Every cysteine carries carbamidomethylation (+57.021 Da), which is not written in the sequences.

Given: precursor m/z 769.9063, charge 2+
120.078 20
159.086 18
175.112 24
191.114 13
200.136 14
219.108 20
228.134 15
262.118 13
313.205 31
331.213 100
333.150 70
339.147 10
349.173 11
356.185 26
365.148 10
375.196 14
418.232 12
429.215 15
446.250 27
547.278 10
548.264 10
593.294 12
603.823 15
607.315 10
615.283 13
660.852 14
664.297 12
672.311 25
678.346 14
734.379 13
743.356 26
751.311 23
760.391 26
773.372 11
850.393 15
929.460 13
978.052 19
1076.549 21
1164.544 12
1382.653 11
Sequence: AFNLFWAGWDRR (near certain, 99%)
Chemical formula: C74H99N21O16; Theoretical neutral mass: 1537.7579 Da; Intensity explained: 73%; Bonds covered: 9 of 11; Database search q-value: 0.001; Source protein: Protease 1 (P15636); Neutral mass: 1537.798 Da
Fragment assignments: 175.112 = y1, 331.213 = y2, 760.391 = y6, 547.278 = y8²⁺, 603.823 = y9²⁺, 660.852 = y10²⁺, 734.379 = y11²⁺, 219.108 = b2, 333.150 = b3, 446.250 = b4, 593.294 = b5, 850.393 = b7, 313.205 = y2-H2O, 615.283 = y4-NH3, 672.311 = y5-NH3, 743.356 = y6-NH3, 929.460 = y7-NH3, 1076.549 = y8-NH3, 429.215 = b4-NH3, 191.114 = a2, 200.136 = int NL-CO, 228.134 = int NL, 262.118 = int FN, 375.196 = int FNL, 120.078 = immonium F

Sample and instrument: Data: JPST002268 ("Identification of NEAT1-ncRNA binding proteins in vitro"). Taxonomy: Homo sapiens. Recorded for this sample: strain: HEK293T; material: cell lysate; method: QSTAR LC-MS/MS. Proteins were subjected to digestion with trypsin.